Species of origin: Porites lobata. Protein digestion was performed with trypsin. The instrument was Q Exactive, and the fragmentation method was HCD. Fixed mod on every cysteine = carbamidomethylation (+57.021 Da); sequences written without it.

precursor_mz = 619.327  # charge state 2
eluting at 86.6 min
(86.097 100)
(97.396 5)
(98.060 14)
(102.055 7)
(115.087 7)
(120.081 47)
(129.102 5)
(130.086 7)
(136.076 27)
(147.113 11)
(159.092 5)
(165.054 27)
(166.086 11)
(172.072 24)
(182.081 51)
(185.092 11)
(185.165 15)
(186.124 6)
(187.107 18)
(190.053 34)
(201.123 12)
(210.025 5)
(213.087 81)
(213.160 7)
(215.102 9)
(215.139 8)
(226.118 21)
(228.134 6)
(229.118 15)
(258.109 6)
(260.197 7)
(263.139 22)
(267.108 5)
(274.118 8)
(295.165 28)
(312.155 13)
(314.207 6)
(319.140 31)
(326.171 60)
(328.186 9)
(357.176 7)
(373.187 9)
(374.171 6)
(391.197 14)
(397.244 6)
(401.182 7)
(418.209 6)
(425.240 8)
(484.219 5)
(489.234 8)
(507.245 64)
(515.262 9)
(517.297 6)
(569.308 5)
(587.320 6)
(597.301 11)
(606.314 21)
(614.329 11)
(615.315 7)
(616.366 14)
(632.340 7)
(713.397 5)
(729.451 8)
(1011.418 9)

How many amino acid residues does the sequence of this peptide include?
11 amino acid residues.

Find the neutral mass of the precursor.
1236.639 Da [(m/z − 1.00728) × 2].

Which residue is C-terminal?
Tyrosine (Y)

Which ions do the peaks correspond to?
y1 at 182.081; y2 at 295.165; y4 at 507.245; y5 at 606.314; b2 at 172.072; b3 at 319.140; b4 at 418.209; b6 at 632.340; y4-H2O at 489.234; b4-NH3 at 401.182; b6-H2O at 614.329; b6-NH3 at 615.315; b7-H2O at 713.397; int PD-CO at 185.092; int LV-CO at 185.165; int VT at 201.123; int PD at 213.087; int LV at 213.160; int TL at 215.139; int DL at 229.118; int VPD at 312.155; int VTL at 314.207; int PDL at 326.171; int LVPD at 425.240; immonium L/I at 86.097; immonium F at 120.081; immonium Y at 136.076

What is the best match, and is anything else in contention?
GNFVTLVPDLY
Est. probability: 0.99
Also possible: none found